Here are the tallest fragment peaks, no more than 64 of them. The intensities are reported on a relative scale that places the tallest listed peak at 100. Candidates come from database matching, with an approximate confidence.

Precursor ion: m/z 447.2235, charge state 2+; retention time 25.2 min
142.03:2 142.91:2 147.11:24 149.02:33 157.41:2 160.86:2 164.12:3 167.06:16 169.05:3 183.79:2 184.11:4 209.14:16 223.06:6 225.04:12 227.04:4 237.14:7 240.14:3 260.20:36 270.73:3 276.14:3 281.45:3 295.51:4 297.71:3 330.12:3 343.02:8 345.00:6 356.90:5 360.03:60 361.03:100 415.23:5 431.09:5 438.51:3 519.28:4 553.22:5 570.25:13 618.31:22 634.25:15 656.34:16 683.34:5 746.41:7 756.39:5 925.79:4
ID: M[Oxidation]KENDLK [90%]
Modified residues: oxidation on M1 | Mass error: +0.0 ppm | Residues the ladder does not order: E3-D5
Explained peaks: 147.11 -> y1 | 260.20 -> y2 | 618.31 -> y5 | 746.41 -> y6 | 276.14 -> b2 | 634.25 -> b5 | 570.25 -> b5-CH4SO | 683.34 -> b6-CH4SO | 415.23 -> parent-CH4SO++

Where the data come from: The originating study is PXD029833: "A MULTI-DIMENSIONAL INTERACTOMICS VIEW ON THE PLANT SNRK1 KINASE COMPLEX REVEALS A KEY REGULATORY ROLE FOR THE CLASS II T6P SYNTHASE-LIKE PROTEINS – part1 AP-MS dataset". The sample under study is from Arabidopsis thaliana. Digestion was done with trypsin.